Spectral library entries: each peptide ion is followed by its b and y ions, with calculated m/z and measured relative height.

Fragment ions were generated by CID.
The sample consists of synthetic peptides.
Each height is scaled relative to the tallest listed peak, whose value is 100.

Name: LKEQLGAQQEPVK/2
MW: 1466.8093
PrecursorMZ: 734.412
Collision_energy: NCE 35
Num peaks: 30
242.19 6 b2
335.20 2 b6++
343.23 6 y3
364.70 2 y6++
370.72 4 b7++
371.23 73 b3
400.22 2 y7++
428.73 3 y8++
472.28 27 y4
485.27 4 y9++
498.78 5 b9++
499.29 4 b4
549.30 23 y10++
563.30 2 b10++
600.34 34 y5
611.82 6 b11++
612.37 21 b5
613.82 100 y11++
661.36 3 b12++
669.39 29 b6
677.87 43 y12++
728.39 1 y6
740.43 7 b7
799.43 1 y7
856.45 57 y8
868.49 16 b8
969.54 7 y9
1097.59 80 y10
1226.64 6 y11
1321.71 14 b12

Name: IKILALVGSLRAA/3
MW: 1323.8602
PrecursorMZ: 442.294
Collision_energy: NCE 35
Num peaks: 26
242.19 3 b2
259.16 5 y5++
270.20 1 b5++
287.67 24 y6++
317.19 10 y3
326.74 16 b6++
337.20 22 y7++
355.27 8 b3
376.28 100 b7++
393.75 4 y8++
404.79 27 b8++
429.26 11 y9++
430.28 24 y4
468.35 4 b4
504.84 6 b10++
517.31 19 y5
539.39 8 b5
542.35 5 y11++
574.33 68 y6
582.89 10 b11++
606.40 4 y12++
618.41 5 b12++
652.48 31 b6
673.40 7 y7
751.54 15 b7
808.57 2 b8

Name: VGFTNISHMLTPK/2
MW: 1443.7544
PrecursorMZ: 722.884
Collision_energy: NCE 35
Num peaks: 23
244.17 34 y2
345.21 34 y3
405.21 3 b4
458.30 9 y4
519.26 44 b5
520.78 12 y9++
550.78 6 b10++
571.31 47 y10++
589.34 25 y5
601.31 6 b11++
632.34 19 b6
644.84 44 y11++
649.83 6 b12++
673.35 47 y12++
813.43 100 y7
856.43 16 b8
926.51 28 y8
987.47 12 b9
1040.56 31 y9
1100.56 62 b10
1141.60 12 y10
1201.60 75 b11
1298.66 3 b12

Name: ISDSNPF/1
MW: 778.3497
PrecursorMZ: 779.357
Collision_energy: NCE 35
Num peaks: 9
263.14 23 y2
316.15 4 b3
377.18 6 y3
403.18 2 b4
464.21 10 y4
517.23 100 b5
579.24 6 y5
614.28 8 b6
666.27 2 y6

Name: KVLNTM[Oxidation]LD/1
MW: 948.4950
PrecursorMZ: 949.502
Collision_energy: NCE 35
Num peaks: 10
341.25 3 b3
394.16 5 y3
455.30 6 b4
495.21 5 y4
556.35 14 b5
609.25 8 y5
703.38 28 b6
722.34 23 y6
816.46 100 b7
821.41 13 y7

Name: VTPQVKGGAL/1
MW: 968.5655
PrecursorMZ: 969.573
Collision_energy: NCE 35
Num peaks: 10
426.23 3 b4
445.28 17 y5
525.30 14 b5
544.35 10 y6
653.40 4 b6
710.42 13 b7
767.44 15 b8
769.46 100 y8
838.48 62 b9
870.50 3 y9